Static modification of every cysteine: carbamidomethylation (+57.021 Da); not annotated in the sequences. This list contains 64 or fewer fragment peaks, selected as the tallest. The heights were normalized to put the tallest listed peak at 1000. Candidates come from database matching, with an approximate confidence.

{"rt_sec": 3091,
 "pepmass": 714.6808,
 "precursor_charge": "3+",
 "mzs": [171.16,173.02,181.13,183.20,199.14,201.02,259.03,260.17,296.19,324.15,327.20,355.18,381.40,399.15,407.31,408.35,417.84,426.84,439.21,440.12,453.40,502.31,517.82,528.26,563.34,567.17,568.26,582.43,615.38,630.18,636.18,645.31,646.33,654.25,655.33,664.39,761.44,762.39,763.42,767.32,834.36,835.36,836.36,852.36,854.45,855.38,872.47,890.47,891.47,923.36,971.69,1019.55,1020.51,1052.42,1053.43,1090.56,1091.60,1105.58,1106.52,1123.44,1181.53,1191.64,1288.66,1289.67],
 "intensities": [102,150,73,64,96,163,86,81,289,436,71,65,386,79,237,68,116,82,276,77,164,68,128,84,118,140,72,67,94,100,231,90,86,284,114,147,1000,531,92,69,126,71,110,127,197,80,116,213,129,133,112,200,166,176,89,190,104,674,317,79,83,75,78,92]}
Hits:
#1 EAPPEDQSPTAEEPTGVFLK - confident, 99%
PTMs: none | Calculated monoisotopic mass: 2141.0164 Da | Precursor mass error: +1.9 ppm | Share of listed intensity explained: 51% | Taxon: Homo sapiens | Measured neutral mass: 2141.021 Da
Fragment annotation: {"761.44": "y7+", "762.39": "y7+ iso1", "381.40": "y7++", "407.31": "y3+", "890.47": "y8+", "1019.55": "y9+", "854.45": "b8+", "1090.56": "y10+", "1052.42": "b10+", "201.02": "b2+", "173.02": "a2+", "664.39": "y6+", "923.36": "a9+ or y17++", "891.47": "y8+ iso1", "517.82": "b10-H2O++", "563.34": "y5+", "872.47": "y8-H2O+", "971.69": "y18++", "836.36": "b8-H2O+", "1091.60": "y10+ iso1", "645.31": "y12++", "1053.43": "b10+ iso1", "260.17": "y2+", "855.38": "b8+ iso1", "1123.44": "b11+", "1288.66": "y12+", "1191.64": "y11+", "767.32": "b7+", "408.35": "y3+ iso1", "183.20": "b2-H2O+"}

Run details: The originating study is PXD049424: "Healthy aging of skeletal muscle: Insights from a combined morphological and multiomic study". The sample derives from Homo sapiens. Sample details: material: skeletal muscle biopsy; clinical group: healthy (no neuromuscular disorder); extract: whole tissue protein lysate, tryptic digest. For digestion, trypsin was used. MS2 spectra: HCD, acquired on Orbitrap Fusion Lumos. Low-resolution MS/MS; allow 0.5 m/z on fragment masses.